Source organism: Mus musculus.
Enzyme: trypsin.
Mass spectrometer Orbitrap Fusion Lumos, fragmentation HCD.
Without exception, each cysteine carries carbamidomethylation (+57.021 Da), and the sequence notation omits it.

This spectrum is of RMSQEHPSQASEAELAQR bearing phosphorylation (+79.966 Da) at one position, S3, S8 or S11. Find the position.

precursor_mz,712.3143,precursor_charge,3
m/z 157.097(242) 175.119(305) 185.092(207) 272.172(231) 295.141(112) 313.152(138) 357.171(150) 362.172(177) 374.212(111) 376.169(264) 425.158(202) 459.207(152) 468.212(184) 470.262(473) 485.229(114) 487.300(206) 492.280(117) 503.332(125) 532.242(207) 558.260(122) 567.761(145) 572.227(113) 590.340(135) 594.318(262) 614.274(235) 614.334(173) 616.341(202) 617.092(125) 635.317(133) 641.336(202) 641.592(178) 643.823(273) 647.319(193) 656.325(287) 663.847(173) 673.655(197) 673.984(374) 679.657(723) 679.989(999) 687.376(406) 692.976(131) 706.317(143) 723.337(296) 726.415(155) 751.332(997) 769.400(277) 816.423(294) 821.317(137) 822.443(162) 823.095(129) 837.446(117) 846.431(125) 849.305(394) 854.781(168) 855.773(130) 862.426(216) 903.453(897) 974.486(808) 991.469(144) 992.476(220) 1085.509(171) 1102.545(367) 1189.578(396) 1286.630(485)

ion(s): b6 at 849.305, y11 at 1189.578 and y12 at 1286.630 | fits: S3 | does not fit: S8. Judged by y8 at 903.453, y9 at 974.486 and y12 at 1286.630, the fit is to S3 and not to S11. Answer: S3 (RMS(+79.97)QEHPSQASEAELAQR).

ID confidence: 0.99
Identified fragments:
- 175.119: y1
- 374.212: y3
- 487.300: y4
- 616.341: y5
- 687.376: y6
- 816.423: y7
- 903.453: y8
- 974.486: y9
- 1102.545: y10
- 1189.578: y11
- 1286.630: y12
- 643.823: y12^2
- 849.305: b6
- 425.158: b6^2
- 1085.509: y10-NH3
- 357.171: b3-H3PO4
- 485.229: b4-H3PO4
- 614.274: b5-H3PO4
- 751.332: b6-H3PO4
- 376.169: b6-H3PO4^2
- 468.212: b8-H3PO4^2
- 532.242: b9-H3PO4^2
- 572.227: b9-H2O^2
- 567.761: b10-H3PO4^2
- 679.657: precursor-H3PO4^3
- 706.317: precursor-H2O^3
- 157.097: internal PS-CO
- 185.092: internal PS
- 295.141: internal PSQ-H2O
- 313.152: internal PSQ
- 679.989: precursor-H3PO4^3 isotope